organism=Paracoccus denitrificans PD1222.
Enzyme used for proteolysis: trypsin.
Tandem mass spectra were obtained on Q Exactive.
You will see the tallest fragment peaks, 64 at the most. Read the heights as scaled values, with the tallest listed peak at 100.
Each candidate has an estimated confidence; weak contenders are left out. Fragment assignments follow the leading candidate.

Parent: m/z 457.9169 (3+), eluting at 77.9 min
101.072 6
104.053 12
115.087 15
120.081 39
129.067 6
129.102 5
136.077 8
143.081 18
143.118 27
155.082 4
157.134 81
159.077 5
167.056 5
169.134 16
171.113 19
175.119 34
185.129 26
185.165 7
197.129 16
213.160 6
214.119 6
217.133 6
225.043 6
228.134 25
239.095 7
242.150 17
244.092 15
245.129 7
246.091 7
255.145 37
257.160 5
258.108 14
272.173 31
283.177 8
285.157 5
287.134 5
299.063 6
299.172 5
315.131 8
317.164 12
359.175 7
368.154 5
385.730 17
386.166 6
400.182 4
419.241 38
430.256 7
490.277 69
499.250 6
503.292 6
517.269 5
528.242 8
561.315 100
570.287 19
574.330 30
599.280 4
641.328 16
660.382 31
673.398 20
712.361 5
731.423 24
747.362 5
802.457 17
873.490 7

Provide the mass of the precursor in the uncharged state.
1370.729 Da, calculated as (m/z − 1.00728) × 3.

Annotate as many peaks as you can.
ion	m/z
y1 +R	175.119
y2 +P	272.173
y3 +F	419.241
y4 +A	490.277
y5 +A	561.315
y6 +V	660.382
y7 +A	731.423
y8 +A	802.457
y9 +A	873.490
b2 +AL	185.129
b3 +G	242.150
b6 +ADA	499.250
b7 +A	570.287
b8 +A	641.328
b9 +A	712.361
y2-NH3	255.145
a2	157.134
int. GA-CO	101.072
int. AA-CO	115.087
int. GA	129.067
int. AA	143.081
int. LG-CO	143.118
int. LG	171.113
int. AAA	214.119
int. FP-CO	217.133
int. GAD	244.092
int. FP	245.129
int. ADA	258.108
int. AAAA	285.157
int. GADA	315.131
immonium F	120.081

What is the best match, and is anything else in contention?
ALGADAAAAVAAFPR
Probability correct: 0.99

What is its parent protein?
Ribosomal large subunit pseudouridine synthase D (Pden_2215, A1B463), residues 286 to 300.